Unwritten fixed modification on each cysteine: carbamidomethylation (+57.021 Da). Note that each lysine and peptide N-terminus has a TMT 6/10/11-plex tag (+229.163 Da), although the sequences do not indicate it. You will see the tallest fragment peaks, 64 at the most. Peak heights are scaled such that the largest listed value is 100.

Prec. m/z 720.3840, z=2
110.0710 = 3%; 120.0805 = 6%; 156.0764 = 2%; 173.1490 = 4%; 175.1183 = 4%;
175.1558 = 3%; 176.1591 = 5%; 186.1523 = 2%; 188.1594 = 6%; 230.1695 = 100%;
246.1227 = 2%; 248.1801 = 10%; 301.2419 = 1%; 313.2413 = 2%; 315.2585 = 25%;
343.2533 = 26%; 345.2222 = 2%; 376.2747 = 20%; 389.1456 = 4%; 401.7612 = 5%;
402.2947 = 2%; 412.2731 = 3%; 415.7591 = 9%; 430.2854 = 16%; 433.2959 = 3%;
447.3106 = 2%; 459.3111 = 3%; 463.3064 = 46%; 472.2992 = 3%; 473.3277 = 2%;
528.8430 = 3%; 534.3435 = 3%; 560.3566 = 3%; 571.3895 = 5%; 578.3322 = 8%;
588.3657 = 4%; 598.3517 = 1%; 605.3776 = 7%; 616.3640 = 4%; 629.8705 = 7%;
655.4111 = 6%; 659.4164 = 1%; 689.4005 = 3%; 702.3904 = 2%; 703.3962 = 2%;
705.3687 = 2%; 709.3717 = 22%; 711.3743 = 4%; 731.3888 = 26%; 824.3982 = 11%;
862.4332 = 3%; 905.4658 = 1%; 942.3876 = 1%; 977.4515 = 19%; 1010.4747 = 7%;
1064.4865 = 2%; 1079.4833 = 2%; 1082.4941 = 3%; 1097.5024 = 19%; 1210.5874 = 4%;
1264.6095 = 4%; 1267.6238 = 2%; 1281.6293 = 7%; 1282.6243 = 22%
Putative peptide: ISWDMDSK
ID confidence: 99%
Calculated mass: 1438.7532 Da
Precursor mass error: +0.2 ppm
Matched intensity: 69%
Backbone bonds with an ion: 7 of 7
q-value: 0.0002
Protein: Phytanoyl-CoA hydroxylase-interacting protein-like (Phyhipl, Q8BGT8)
Protein's organism: Mus musculus
Precursor neutral mass: 1438.753 Da
Stretches of unproven order: none
Fragment annotation:
m/z 230.1695: whole tag
m/z 315.2585: a1+
m/z 343.2533: b1+
m/z 376.2747: y1+
m/z 389.1456: SWD internal
m/z 402.2947: a2+
m/z 412.2731: b2-H2O+
m/z 430.2854: b2+
m/z 463.3064: y2+
m/z 578.3322: y3+
m/z 588.3657: a3+
m/z 598.3517: b3-H2O+
m/z 616.3640: b3+
m/z 703.3962: a4+
m/z 709.3717: y4+
m/z 711.3743: prec-H2O++
m/z 731.3888: b4+
m/z 824.3982: y5+
m/z 862.4332: b5+
m/z 977.4515: b6+
m/z 1010.4747: y6+
m/z 1064.4865: b7+
m/z 1097.5024: y7+

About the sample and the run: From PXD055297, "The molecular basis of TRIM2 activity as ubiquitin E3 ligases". The study's record names Homo sapiens and Mus musculus. Experimental condition: method: TMT isobaric labelling, high pH reversed-phase fractionation, nanoLC-MS/MS DDA; fraction: fraction 3. Cleaved with trypsin. Fragmentation was done with HCD.